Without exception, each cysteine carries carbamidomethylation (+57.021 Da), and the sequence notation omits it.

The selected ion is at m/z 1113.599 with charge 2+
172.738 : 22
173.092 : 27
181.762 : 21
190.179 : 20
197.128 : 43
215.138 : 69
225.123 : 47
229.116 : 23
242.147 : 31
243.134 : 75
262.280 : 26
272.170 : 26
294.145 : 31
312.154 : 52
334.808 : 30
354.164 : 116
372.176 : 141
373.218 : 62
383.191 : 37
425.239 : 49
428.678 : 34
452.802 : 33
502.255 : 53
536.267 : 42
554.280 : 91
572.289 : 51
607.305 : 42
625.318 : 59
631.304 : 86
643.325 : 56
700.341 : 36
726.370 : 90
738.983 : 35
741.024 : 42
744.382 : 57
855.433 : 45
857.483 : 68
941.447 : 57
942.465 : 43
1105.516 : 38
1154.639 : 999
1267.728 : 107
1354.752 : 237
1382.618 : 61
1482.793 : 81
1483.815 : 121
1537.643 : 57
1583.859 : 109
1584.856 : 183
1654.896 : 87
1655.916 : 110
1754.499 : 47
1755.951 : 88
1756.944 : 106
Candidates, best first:
* EIEVTATQSIPSLLLEETPR	almost certain, 99%
Molecular formula: C97H164N24O35
Explained intensity: 74%
Order taken from the database: E1-I2, P11-L13, P19-R20
Fragment matches:
272.170: y2
373.218: y3
502.255: y4
631.304: y5
857.483: y7
1154.639: y10
1267.728: y11
1354.752: y12
1583.859: y14
1654.896: y15
1755.951: y16
243.134: b2
372.176: b3
572.289: b5
643.325: b6
744.382: b7
1482.793: b14
225.123: b2-H2O
354.164: b3-H2O
554.280: b5-H2O
625.318: b6-H2O
726.370: b7-H2O
941.447: b9-H2O
215.138: a2
173.092: internal TA
229.116: internal EV
1584.856: y14 13C
1756.944: y16 13C

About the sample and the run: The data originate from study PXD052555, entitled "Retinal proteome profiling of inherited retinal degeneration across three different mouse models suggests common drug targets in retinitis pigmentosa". Origin (species): Mus musculus. Experimental condition: material: retina; genotype: Pde6b rd10 homozygous; health: retinitis pigmentosa model; time: postnatal day 38; setting: dark rearing to postnatal day 28, then cyclic light rearing for 9 days; sex: female. Cleavage enzyme: trypsin. Which instrument and fragmentation? Q Exactive and HCD.